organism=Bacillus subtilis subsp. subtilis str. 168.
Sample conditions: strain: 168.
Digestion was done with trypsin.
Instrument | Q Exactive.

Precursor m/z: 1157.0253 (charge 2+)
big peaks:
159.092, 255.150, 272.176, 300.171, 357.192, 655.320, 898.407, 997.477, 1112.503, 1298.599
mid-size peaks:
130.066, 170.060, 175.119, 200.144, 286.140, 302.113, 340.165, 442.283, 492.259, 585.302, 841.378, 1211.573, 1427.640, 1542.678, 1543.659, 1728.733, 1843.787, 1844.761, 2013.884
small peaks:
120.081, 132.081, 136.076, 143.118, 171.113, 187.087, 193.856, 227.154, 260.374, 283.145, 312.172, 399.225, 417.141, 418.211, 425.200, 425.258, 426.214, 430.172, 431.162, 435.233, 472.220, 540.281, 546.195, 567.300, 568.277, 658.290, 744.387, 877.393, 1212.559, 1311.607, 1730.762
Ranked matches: {"WLGIDWDESVDVGGEYGPYR": "99%"}
Mods: none | Formula: C106H145N25O34 | Error: -1.1 ppm | Residues the ladder does not order: W1-L2, G14-E15, P18-Y19
Annotated peaks: immonium Y at 136.08, int(LG-CO) at 143.12, immonium W at 159.09, int(LG) at 171.11, y1 at 175.12, a2 at 272.18, int(GID) at 286.14, b2 at 300.17, int(DW) at 302.11, b3 at 357.19, int(LGID) at 399.23, int(DWD) at 417.14, y3-NH3 at 418.21, y3 at 435.23, int(GIDW) at 472.22, y4 at 492.26, b5-H2O at 567.30, b5 at 585.30, y5 at 655.32, y7 at 841.38, y8 at 898.41, y9 at 997.48, y10 at 1112.50, y11 at 1211.57, y12 at 1298.60, y13 at 1427.64, y14 at 1542.68, y15 at 1728.73, y16 at 1843.79, y18 at 2013.88